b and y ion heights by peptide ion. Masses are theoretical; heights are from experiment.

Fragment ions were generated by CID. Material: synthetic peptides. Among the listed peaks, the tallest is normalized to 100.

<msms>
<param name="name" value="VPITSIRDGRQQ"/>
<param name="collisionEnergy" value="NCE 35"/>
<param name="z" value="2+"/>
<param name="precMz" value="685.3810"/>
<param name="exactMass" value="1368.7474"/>
<mass>197.1284 275.1350 310.2125 380.1964 384.2423 411.2602 431.2361 436.7385 470.2665 480.2545 488.2576 498.2922 530.7783 548.3171 587.3204 603.2845 611.3763 612.3464 635.8467 759.3856 767.4774 872.4697 882.5043 939.5258 959.5017 1060.5494 1095.6270 1173.6334 1223.6855 1270.6863</mass>
<rel_int>1 1 1 1 1 3 1 2 1 4 84 5 7 30 6 20 2 40 18 1 14 1 100 2 1 1 3 1 1 1</rel_int>
<ion>"b2" "y2" "b3" "y6^2+" "b7^2+" "b4" "y3" "y7^2+" "b9^2+" "y8^2+" "y4" "b5" "y9^2+" "b10^2+" "y10^2+" "y5" "b6" "b11^2+" "y11^2+" "y6" "b7" "y7" "b8" "b9" "y8" "y9" "b10" "y10" "b11" "y11"</ion>
</msms>

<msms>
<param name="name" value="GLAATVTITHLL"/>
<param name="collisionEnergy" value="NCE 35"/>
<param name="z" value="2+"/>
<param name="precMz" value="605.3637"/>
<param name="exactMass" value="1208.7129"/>
<mass>171.1128 242.1499 245.1860 313.1870 349.2158 382.2449 414.2347 449.2738 483.2744 483.2926 484.7924 513.3031 520.3110 539.8164 596.3766 614.3508 697.4243 727.4349 796.4927 828.4825 897.5404 965.5414 968.5775 1039.6146 1078.6255</mass>
<rel_int>1 4 20 9 1 19 6 3 60 60 4 11 3 51 100 3 39 8 18 9 13 46 3 7 11</rel_int>
<ion>"b2" "b3" "y2" "b4" "y6^2+" "y3" "b5" "y8^2+" "b10^2+" "y4" "y9^2+" "b6" "y10^2+" "b11^2+" "y5" "b7" "y6" "b8" "y7" "b9" "y8" "b10" "y9" "y10" "b11"</ion>
</msms>

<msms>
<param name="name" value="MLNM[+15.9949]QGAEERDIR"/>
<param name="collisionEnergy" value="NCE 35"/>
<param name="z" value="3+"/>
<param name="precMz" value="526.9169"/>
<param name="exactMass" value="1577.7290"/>
<mass>175.1190 202.1186 245.1318 280.1692 288.2030 344.6905 359.1747 403.2299 409.2118 444.7303 473.2411 506.2101 559.3311 588.7604 610.7880 634.2687 646.2739 667.8095 688.3737 691.2902 702.8159 724.3516 762.3273 817.4163 888.4534 891.3699 945.4749 1020.4125</mass>
<rel_int>2 1 11 1 61 6 3 1 2 1 9 12 1 1 15 2 87 100 1 1 1 35 1 1 1 1 1 1</rel_int>
<ion>"y1" "y3^2+" "b2" "y4^2+" "y2" "y5^2+" "b3" "y3" "y6^2+" "y7^2+" "y8^2+" "b4" "y4" "b10^2+" "y10^2+" "b5" "b11^2+" "y11^2+" "y5" "b6" "b12^2+" "y12^2+" "b7" "y6" "y7" "b8" "y8" "b9"</ion>
</msms>

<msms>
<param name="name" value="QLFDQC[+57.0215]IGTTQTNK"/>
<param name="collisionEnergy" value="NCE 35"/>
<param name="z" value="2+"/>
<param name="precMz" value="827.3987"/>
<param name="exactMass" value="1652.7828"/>
<mass>242.1499 261.1557 362.2034 375.1931 389.2183 431.7351 490.2620 504.2453 511.7504 575.7797 591.3097 632.3038 633.2932 692.3574 706.8274 749.3788 763.3694 792.3345 862.4629 905.4186 962.4400 1022.4935 1063.4877 1150.5521 1164.5354 1265.5791 1292.5940 1393.6416 1412.6475 1507.6846 1525.7316</mass>
<rel_int>1 2 8 1 5 1 9 6 1 2 22 7 4 13 11 100 4 6 25 14 2 29 3 16 2 12 4 2 15 1 1</rel_int>
<ion>"b2" "y2" "y3" "y7^2+" "b3" "y8^2+" "y4" "b4" "y9^2+" "y10^2+" "y5" "b5" "y11^2+" "y6" "y12^2+" "y7" "y13^2+" "b6" "y8" "b7" "b8" "y9" "b9" "y10" "b10" "y11" "b11" "b12" "y12" "b13" "y13"</ion>
</msms>

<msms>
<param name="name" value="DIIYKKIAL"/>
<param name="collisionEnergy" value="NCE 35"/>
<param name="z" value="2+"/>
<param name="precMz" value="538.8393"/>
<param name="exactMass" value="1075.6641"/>
<mass>203.1390 229.1183 286.7101 316.2231 317.1840 342.2024 368.2418 381.2314 424.7838 437.7735 444.3181 473.2920 481.3259 505.2657 572.4130 633.3607 735.4763 761.4556 848.5604 874.5397 945.5768 961.6445</mass>
<rel_int>7 32 1 1 1 15 6 1 100 2 12 10 37 3 22 1 62 6 28 12 2 1</rel_int>
<ion>"y2" "b2" "y5^2+" "y3" "b5^2+" "b3" "y6^2+" "b6^2+" "y7^2+" "b7^2+" "y4" "b8^2+" "y8^2+" "b4" "y5" "b5" "y6" "b6" "y7" "b7" "b8" "y8"</ion>
</msms>

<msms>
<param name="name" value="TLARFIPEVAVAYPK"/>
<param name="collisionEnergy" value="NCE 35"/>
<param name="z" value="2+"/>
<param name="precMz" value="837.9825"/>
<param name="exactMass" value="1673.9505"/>
<mass>244.1656 286.1761 374.2236 400.2449 407.2289 438.7449 442.2773 464.7662 478.2660 487.2713 514.3004 549.8190 577.3344 589.3456 599.3531 634.8717 648.3715 695.3981 702.4297 716.4034 730.9166 747.4399 764.9297 787.4587 799.4825 876.4825 928.5251 973.5353 1027.5935 1086.6194 1098.6306 1197.6990 1233.6877 1268.7361 1389.7889 1431.7994 1460.8260 1528.8522</mass>
<rel_int>13 1 1 1 15 1 4 2 11 1 12 25 7 3 16 7 6 1 31 1 4 9 1 1 2 1 19 23 12 4 31 24 6 44 1 100 1 1</rel_int>
<ion>"y2" "b3" "y7^2+" "b7^2+" "y3" "y8^2+" "b4" "b8^2+" "y4" "y9^2+" "b9^2+" "b10^2+" "y5" "b5" "b11^2+" "b12^2+" "y6" "y12^2+" "b6" "b13^2+" "y13^2+" "y7" "b14^2+" "y14^2+" "b7" "y8" "b8" "y9" "b9" "y10" "b10" "b11" "y11" "b12" "y12" "b13" "y13" "b14"</ion>
</msms>

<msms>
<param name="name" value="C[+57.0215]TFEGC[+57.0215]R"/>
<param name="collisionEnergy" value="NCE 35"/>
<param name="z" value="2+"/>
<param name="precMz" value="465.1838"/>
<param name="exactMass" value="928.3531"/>
<mass>175.1190 261.1105 262.0856 334.6447 335.1496 392.1711 409.1540 521.2137 538.1966 595.2181 668.2820 755.2487 769.3298</mass>
<rel_int>8 1 27 13 5 52 12 45 16 1 100 2 4</rel_int>
<ion>"y1" "y4^2+" "b2" "y5^2+" "y2" "y3" "b3" "y4" "b4" "b5" "y5" "b6" "y6"</ion>
</msms>

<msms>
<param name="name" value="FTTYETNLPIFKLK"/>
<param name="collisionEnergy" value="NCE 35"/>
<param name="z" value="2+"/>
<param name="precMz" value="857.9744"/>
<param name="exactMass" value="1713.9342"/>
<mass>249.1234 260.1969 350.1711 388.2918 513.2344 535.3602 537.3395 601.8608 642.2770 648.4443 683.3925 728.3796 733.9163 743.3246 745.4971 784.4401 784.9216 970.4517 972.6241 1067.5044 1073.6718 1180.5885 1202.7144 1327.6569 1365.7777 1455.7518 1466.8253 1567.8730 1568.8359</mass>
<rel_int>1 4 1 10 3 20 4 6 5 3 28 3 73 3 100 24 24 26 36 3 71 6 40 7 15 4 10 1 12</rel_int>
<ion>"b2" "y2" "b3" "y3" "b4" "y4" "y9^2+" "y10^2+" "b5" "y5" "y11^2+" "b12^2+" "y12^2+" "b6" "y6" "y13^2+" "b13^2+" "b8" "y8" "b9" "y9" "b10" "y10" "b11" "y11" "b12" "y12" "y13" "b13"</ion>
</msms>

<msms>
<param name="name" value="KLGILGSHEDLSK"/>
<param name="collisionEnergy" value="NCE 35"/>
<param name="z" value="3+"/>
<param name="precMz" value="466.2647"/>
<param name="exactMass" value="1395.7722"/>
<mass>147.1128 150.1075 174.1181 231.6316 234.1448 242.1863 263.1916 296.1529 299.2078 335.2183 347.2289 364.6823 403.7478 408.1983 412.2918 436.7090 462.2558 493.2511 525.7825 549.7931 578.3038 582.3246 582.3973 591.2985 625.8406 634.8459 669.4294 728.3574 806.4883 815.3893 872.4108 935.5309 985.4949 1050.5579 1098.5790 1163.6418</mass>
<rel_int>1 1 1 1 2 1 1 1 1 1 10 4 3 2 1 3 1 8 9 2 37 4 4 5 6 100 2 2 1 1 4 1 1 1 1 1</rel_int>
<ion>"y1" "b3^2+" "y3^2+" "y4^2+" "y2" "b2" "b5^2+" "y5^2+" "b3" "b7^2+" "y3" "y6^2+" "b8^2+" "y7^2+" "b4" "y8^2+" "y4" "y9^2+" "b10^2+" "y10^2+" "y11^2+" "b11^2+" "b6" "y5" "b12^2+" "y12^2+" "b7" "y6" "b8" "y7" "y8" "b9" "y9" "b10" "y10" "b11"</ion>
</msms>